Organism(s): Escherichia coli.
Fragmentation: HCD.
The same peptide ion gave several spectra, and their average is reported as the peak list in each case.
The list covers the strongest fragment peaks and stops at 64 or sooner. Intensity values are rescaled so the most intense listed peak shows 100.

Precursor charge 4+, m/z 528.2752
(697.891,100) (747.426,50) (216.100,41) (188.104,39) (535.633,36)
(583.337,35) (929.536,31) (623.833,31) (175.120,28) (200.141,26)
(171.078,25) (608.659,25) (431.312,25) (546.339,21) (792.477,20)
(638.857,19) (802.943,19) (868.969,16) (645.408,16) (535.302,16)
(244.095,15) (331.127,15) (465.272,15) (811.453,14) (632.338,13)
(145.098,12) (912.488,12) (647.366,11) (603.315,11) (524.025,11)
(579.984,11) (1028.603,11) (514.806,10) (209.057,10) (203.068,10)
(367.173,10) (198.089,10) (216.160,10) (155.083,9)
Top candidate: NTASDQVTQHVHFVDKKR [99%]
Modified residues: none; Elemental formula: C90H144N30O29; Intensity explained: 78%; Bond coverage: 15 of 17; Residues the ladder does not order: N1-T2
Fragment matches:
y1+ 175.120
a2+ 188.104
b2-H2O+ 198.089
internal-SD 203.068
b2+ 216.100
y3++ 216.160
internal-DQ 244.095
internal-SDQ 331.127
internal-TQH 367.173
y3+ 431.312
y7++ 465.272
y8++ 514.806
precursor-NH3++++ 524.025
y4+ 546.339
y9++ 583.337
y15+++ 608.659
y16+++ 632.338
y10-NH3++ 638.857
y5+ 645.408
y10++ 647.366
y11++ 697.891
y12++ 747.426
y6+ 792.477
y13-NH3++ 802.943
y13++ 811.453
y14++ 868.969
y15++ 912.488
y7+ 929.536
y8+ 1028.603